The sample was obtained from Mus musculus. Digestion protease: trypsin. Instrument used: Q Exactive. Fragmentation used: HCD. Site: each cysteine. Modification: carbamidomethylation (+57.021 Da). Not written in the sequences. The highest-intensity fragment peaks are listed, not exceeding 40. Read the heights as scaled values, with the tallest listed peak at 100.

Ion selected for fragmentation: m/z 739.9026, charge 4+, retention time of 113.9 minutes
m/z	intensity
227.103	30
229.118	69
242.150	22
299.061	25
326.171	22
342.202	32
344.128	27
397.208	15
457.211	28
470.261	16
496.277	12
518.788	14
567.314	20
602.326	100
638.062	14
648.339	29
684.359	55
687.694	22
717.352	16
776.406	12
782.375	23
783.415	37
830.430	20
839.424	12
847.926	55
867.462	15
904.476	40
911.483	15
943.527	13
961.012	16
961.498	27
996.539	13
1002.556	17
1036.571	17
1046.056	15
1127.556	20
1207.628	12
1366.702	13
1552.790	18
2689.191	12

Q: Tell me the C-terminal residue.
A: Arginine (R)

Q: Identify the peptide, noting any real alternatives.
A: {"DLLQPEVAVALLEAQAGTGHIIDPATSAR": "99%"}

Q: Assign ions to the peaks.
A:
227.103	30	int PE
229.118	69	b2
242.150	22	int LQ
299.061	25	n/a
326.171	22	int PEV
342.202	32	b3
344.128	27	n/a
397.208	15	int PEVA
457.211	28	n/a
470.261	16	b4
496.277	12	int PEVAV
518.788	14	n/a
567.314	20	b5
602.326	100	y6
638.062	14	n/a
648.339	29	y13^2+
684.359	55	n/a
687.694	22	n/a
717.352	16	y7
776.406	12	n/a
782.375	23	n/a
783.415	37	n/a
830.430	20	y8
839.424	12	n/a
847.926	55	y17^2+
867.462	15	n/a
904.476	40	y18^2+
911.483	15	n/a
943.527	13	y9
961.012	16	y19^2+
961.498	27	n/a
996.539	13	y20^2+
1002.556	17	n/a
1036.571	17	b10
1046.056	15	y21^2+
1127.556	20	n/a
1207.628	12	n/a
1366.702	13	y14
1552.790	18	n/a
2689.191	12	n/a